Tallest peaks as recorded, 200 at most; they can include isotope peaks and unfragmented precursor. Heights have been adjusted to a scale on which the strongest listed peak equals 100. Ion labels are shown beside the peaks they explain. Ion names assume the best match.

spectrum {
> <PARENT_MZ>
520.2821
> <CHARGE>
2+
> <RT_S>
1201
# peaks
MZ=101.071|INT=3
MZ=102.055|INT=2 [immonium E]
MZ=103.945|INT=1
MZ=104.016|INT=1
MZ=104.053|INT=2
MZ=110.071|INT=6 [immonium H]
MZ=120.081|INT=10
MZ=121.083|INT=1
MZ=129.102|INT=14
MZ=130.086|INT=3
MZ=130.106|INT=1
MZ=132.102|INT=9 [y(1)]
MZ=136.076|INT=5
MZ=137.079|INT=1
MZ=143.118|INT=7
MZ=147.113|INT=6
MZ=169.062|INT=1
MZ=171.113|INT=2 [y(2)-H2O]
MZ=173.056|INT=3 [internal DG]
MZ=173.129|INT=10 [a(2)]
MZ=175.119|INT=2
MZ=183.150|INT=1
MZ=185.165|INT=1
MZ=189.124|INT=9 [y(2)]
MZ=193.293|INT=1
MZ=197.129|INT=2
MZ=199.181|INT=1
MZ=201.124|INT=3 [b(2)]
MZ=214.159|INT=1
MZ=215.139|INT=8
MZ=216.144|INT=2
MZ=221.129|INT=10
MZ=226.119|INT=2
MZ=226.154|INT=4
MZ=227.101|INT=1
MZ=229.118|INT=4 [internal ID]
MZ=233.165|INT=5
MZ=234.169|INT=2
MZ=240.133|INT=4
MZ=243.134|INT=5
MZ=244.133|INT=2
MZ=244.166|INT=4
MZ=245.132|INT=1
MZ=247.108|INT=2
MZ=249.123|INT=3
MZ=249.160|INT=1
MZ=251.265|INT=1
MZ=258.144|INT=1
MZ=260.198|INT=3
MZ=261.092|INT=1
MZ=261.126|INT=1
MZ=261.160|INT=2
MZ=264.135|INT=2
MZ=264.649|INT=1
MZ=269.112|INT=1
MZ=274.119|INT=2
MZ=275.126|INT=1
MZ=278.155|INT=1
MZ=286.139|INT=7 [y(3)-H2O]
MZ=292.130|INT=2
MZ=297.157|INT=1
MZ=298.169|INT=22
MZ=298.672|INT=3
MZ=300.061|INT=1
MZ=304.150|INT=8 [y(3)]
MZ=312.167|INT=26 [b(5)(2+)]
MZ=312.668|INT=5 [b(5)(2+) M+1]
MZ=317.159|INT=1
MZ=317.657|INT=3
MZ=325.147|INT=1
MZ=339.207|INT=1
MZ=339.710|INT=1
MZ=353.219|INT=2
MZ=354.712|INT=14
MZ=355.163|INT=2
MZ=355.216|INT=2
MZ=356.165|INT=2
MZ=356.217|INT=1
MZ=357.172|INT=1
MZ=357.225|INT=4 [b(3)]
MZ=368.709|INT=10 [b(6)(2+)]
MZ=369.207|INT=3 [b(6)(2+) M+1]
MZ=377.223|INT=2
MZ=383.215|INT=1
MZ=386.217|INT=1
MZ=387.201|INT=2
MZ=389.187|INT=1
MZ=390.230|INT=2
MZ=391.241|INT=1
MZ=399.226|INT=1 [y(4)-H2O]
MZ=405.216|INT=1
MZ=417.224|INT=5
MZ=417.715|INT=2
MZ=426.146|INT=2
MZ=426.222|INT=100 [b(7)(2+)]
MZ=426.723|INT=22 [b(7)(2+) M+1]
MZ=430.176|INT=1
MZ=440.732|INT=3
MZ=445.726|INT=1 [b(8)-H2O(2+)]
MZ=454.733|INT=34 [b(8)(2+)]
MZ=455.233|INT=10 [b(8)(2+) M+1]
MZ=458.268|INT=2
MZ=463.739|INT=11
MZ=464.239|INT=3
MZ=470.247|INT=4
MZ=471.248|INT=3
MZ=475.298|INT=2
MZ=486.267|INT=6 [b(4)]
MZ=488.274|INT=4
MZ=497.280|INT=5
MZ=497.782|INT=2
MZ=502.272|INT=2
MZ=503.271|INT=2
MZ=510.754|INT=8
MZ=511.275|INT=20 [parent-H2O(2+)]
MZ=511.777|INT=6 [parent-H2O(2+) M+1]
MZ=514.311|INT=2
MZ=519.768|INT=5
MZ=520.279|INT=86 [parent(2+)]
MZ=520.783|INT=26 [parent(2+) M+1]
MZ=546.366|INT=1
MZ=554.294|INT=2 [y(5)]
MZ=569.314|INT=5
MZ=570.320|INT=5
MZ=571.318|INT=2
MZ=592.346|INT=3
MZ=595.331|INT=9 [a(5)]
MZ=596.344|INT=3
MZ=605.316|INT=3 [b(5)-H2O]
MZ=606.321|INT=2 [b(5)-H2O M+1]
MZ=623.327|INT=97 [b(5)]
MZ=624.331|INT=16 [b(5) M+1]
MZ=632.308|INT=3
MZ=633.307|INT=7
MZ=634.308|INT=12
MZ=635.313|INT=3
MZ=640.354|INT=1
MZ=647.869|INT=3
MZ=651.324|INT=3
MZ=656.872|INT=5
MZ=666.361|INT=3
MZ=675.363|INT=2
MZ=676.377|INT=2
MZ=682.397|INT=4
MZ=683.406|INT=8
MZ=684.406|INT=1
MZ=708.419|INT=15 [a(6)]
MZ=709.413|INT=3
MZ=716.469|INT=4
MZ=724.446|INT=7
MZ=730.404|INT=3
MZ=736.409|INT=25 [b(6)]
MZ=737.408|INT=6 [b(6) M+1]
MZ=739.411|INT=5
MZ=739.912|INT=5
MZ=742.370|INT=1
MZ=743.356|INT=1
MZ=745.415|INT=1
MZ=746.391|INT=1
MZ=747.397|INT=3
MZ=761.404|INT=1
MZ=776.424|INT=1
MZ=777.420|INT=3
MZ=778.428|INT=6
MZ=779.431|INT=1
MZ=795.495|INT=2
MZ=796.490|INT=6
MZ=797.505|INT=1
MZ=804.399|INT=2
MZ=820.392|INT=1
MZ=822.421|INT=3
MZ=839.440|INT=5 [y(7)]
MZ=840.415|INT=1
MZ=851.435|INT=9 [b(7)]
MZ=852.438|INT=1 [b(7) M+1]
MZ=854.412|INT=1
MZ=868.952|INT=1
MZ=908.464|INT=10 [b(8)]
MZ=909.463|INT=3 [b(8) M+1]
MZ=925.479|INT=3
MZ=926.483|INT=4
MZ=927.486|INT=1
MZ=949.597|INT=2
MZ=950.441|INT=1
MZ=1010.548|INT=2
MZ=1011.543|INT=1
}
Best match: SLREHIDGI
Reliability: firm
Modified residues: none; Molecular formula: C44H74N14O15; Calculated monoisotopic mass: 1038.5458 Da; Mass error: +3.7 ppm; Intensity explained: 59%; Protein: RNA polymerase, sigma-24 subunit, ECF subfamily (Celly_2183, F0RF29); Position in protein: 162-170; Protein's organism: Cellulophaga lytica; Observed mass: 1038.550 Da
Likely also present: EIILVTGHR, charge 2, m/z 519.31; its peaks: 175.119 [y(1)], 243.134 [b(2)], 356.217 [b(3)], 470.247 [y(4)], 569.314 [y(5)], 682.397 [y(6)]

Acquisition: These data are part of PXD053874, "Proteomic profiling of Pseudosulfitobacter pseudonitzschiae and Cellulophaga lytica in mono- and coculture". Species listed for the study: Cellulophaga lytica and Pseudosulfitobacter pseudonitzschiae. Sample conditions: material: cells from agar colonies; medium: RMAR agar (1.2% agar). Digestion was done with trypsin. Note that the data were acquired on Orbitrap Exploris 480 with HCD fragmentation.